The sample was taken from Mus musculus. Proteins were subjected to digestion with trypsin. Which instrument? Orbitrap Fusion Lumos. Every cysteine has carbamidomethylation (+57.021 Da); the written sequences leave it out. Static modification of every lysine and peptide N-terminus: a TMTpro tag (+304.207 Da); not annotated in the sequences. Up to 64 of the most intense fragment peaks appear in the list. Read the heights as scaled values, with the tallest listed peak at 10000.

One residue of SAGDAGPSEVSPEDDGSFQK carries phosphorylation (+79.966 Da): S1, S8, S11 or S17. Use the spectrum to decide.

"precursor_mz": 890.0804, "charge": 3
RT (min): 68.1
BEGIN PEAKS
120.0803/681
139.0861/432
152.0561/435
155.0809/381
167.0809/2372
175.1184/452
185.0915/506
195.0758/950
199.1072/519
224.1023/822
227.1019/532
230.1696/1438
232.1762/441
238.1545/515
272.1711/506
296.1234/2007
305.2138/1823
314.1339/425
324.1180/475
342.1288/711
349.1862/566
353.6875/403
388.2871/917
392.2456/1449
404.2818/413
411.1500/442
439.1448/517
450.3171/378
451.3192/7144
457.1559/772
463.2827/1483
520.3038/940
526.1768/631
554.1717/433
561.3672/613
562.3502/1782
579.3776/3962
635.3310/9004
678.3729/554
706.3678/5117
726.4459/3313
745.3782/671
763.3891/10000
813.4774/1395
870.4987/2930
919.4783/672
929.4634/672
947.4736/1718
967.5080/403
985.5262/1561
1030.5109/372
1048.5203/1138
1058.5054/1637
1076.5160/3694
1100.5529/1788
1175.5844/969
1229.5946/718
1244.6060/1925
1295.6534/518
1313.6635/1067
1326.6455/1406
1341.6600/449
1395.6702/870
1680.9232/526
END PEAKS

The ions b8 at 947.4736, b9 at 1076.5160 and b10 at 1175.5844 fit S11 and not S8. ion(s): y5 at 870.4987, y6 at 985.5262 and y7 at 1100.5529 | fits: S11 | does not fit: S17. Looking at b4 at 635.3310, b5 at 706.3678 and b6 at 763.3891, the match is with S11, not with S1. S11 is the site: SAGDAGPSEVS(ph)PEDDGSFQK.

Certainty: confident
Assignments: 763.39 -> b6 | 635.33 -> b4 | 451.32 -> y1 | 706.37 -> b5 | 579.38 -> y2 | 1076.52 -> b9 | 726.45 -> y3 | 870.50 -> y5 | 167.08 -> int PS-H2O | 296.12 -> int PSE-H2O | 1244.61 -> b11-H3PO4 | 305.21 -> whole tag | 1100.55 -> y7 | 562.35 -> y2-NH3 | 947.47 -> b8 | 1058.51 -> b9-H2O | 985.53 -> y6 | 463.28 -> b2 | 392.25 -> b1 | 1326.65 -> y9 | 813.48 -> y4 | 1048.52 -> a9 | 1175.58 -> b10 | 520.30 -> b3 | 1395.67 -> y10-H3PO4 | 457.16 -> int PEDD | 1229.59 -> y8 | 342.13 -> int PED | 120.08 -> Imm-F | 919.48 -> a8 | 929.46 -> b8-H2O | 745.38 -> b6-H2O | 561.37 -> y2-H2O | 678.37 -> a5 | 227.10 -> int PE | 199.11 -> int PE-CO | 185.09 -> int PS | 324.12 -> int PED-H2O | 1341.66 -> b12-H3PO4 | 314.13 -> int PSE | 967.51 -> y6-H2O | 155.08 -> int GP